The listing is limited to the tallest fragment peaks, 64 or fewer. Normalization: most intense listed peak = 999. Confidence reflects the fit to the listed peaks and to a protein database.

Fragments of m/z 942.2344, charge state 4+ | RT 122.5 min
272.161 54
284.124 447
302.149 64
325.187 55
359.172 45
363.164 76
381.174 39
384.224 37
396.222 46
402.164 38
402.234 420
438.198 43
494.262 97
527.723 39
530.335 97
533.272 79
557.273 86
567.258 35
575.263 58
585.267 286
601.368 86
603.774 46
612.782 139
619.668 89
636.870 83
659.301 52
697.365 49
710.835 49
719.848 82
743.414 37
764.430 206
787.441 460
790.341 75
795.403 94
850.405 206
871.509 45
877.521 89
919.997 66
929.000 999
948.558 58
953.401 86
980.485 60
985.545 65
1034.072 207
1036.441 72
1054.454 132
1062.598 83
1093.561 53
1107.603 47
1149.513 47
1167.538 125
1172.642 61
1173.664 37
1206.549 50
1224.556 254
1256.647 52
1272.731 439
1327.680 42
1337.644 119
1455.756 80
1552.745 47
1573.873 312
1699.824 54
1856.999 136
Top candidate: SQGEKEMYTLGITNFPIPGEPGFPLNAIYAKPASK
Estimated probability: 0.99
Runners-up: none
Monoisotopic mass: 3764.9124 Da
Bonds covered: 22 of 34
Organism: Mus musculus
Measured neutral mass: 3764.908 Da
Identified fragments: int TLG = 272.161 | int PGE = 284.124 | int PGF = 302.149 | int PLN = 325.187 | int NFP = 359.172 | int TNF = 363.164 | y4-H2O = 384.224 | int PLNA = 396.222 | b4 = 402.164 | y4 = 402.234 | int PGEPG = 438.198 | int PIPGE = 494.262 | b9²⁺ = 527.723 | y5 = 530.335 | b10-H2O²⁺ = 575.263 | int PGEPGF = 585.267 | y6 = 601.368 | b11-H2O²⁺ = 603.774 | b11²⁺ = 612.782 | y18³⁺ = 619.668 | y12²⁺ = 636.870 | b6 = 659.301 | b13-H2O²⁺ = 710.835 | b13²⁺ = 719.848 | y7 = 764.430 | y15²⁺ = 787.441 | b7 = 790.341 | b15²⁺ = 850.405 | y8 = 877.521 | y18-H2O²⁺ = 919.997 | y18²⁺ = 929.000 | y9 = 948.558 | b8 = 953.401 | y19²⁺ = 985.545 | y20²⁺ = 1034.072 | b9-H2O = 1036.441 | b9 = 1054.454 | y10 = 1062.598 | y21²⁺ = 1107.603 | b10-H2O = 1149.513 | b10 = 1167.538 | b11-H2O = 1206.549 | b11 = 1224.556 | y12 = 1272.731 | b12 = 1337.644 | b14 = 1552.745 | y15 = 1573.873 | b15 = 1699.824 | y18 = 1856.999

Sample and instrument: Biological source: Mus musculus. Peptides were generated by digestion with trypsin. Peptides were fragmented with HCD and the spectra were recorded on Orbitrap Exploris 480.